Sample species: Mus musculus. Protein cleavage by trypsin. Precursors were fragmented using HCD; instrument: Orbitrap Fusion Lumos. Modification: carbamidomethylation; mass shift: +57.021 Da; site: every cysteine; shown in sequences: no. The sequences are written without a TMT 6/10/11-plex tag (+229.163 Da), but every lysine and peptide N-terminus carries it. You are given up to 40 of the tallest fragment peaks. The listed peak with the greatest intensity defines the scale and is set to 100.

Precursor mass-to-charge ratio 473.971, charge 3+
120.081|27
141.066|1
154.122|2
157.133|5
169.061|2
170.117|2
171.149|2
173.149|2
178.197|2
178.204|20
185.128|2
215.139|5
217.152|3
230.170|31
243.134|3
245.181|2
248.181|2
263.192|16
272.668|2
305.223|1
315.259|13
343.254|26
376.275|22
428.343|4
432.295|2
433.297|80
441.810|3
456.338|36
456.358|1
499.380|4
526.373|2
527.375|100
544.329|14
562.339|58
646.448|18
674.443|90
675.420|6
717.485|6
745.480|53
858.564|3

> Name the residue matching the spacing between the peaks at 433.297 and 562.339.
Peak-to-peak difference 129.042; matches glutamate (E), residue mass 129.043.

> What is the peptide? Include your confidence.
IIAFALEGK
Match probability: 99%

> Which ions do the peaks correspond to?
{"immonium F": 120.081, "internal-IA-28": 157.133, "internal-IA": 185.128, "internal-LE-28": 215.139, "y2^2+": 217.152, "tag ion": 230.170, "internal-LE": 243.134, "y3-18^2+": 272.668, "a1": 315.259, "b1": 343.254, "y1": 376.275, "a2": 428.343, "y2": 433.297, "b2": 456.338, "a3": 499.380, "b3": 527.375, "y3-18": 544.329, "y3": 562.339, "a4": 646.448, "b4": 674.443, "y4": 675.420, "a5": 717.485, "b5": 745.480, "b6": 858.564}

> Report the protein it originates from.
Trans-Golgi network integral membrane protein 1 (Tgoln1, Q62313), residues 325 to 333; it is shared, with other genes numbering 1.

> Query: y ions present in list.
y1, y2, y3 and y4.

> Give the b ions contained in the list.
b1, b2, b3, b4, b5 and b6.